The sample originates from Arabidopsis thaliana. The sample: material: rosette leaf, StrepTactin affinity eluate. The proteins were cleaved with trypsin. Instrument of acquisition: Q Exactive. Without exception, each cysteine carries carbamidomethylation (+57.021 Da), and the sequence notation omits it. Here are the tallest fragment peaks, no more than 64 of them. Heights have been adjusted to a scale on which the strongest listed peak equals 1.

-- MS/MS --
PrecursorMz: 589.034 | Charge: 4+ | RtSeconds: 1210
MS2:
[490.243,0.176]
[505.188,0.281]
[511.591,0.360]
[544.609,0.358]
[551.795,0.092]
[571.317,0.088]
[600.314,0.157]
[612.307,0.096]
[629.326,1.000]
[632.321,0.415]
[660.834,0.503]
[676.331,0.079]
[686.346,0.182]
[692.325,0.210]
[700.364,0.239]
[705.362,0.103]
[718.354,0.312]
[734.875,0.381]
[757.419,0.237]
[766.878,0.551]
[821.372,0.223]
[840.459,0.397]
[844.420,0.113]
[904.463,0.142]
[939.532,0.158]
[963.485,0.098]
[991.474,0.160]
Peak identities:
629.326	y5
757.419	y6 +K
904.463	y7 +M(ox)
632.321	y10²⁺ +PYV
660.834	y11²⁺ +G
718.354	y12²⁺ +D
766.878	y13²⁺ +P
511.591	y13³⁺
692.325	b6
821.372	b7 +E
612.307	y5-NH3
840.459	y7-CH4SO
939.532	y8-CH4SO
686.346	y12-CH4SO²⁺
734.875	y13-CH4SO²⁺
Assignment: TSKPYDEPDGPYVM(ox)KPVEER
Confidence: 90%
Lower-ranked matches: nothing close
Modified residues: oxidation on M14; Monoisotopic mass: 2352.0944 Da; Explained intensity: 73%; Observed mass: 2352.107 Da